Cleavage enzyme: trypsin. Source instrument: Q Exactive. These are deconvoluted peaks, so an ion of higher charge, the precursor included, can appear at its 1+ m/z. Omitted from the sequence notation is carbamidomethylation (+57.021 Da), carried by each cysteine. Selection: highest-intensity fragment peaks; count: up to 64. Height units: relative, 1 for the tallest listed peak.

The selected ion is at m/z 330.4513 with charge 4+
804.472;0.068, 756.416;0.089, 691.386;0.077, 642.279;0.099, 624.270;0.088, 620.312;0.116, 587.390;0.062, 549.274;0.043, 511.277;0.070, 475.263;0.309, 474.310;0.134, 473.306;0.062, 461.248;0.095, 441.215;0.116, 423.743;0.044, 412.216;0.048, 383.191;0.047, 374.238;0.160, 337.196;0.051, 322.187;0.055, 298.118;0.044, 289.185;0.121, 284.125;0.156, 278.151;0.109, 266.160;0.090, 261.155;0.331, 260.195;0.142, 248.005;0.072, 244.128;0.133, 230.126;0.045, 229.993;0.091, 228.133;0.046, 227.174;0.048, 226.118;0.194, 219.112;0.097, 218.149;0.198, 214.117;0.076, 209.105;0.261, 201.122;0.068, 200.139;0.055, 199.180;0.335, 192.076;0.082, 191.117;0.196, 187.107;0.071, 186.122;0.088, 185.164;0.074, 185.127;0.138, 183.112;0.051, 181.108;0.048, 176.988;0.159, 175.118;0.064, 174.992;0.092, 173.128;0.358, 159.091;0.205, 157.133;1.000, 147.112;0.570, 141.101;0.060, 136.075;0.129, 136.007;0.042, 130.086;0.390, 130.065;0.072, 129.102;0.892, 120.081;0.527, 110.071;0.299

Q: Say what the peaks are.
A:
147.112,y1
261.155,y2
374.238,y3
473.306,y4
756.416,y7
227.174,b2
423.743,b8++
129.102,y1-H2O
130.086,y1-NH3
244.128,y2-NH3
199.180,a2
284.125,internal-PAD
322.187,internal-IAH
337.196,internal-AHK
383.191,internal-PADV
412.216,internal-KPAD
110.071,imm. H

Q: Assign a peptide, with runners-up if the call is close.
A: LIAHKPADVLNK 99%

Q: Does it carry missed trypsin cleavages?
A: Zero.

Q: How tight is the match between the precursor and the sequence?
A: Referenced to the computed m/z of 330.4515, the error is -0.6 ppm.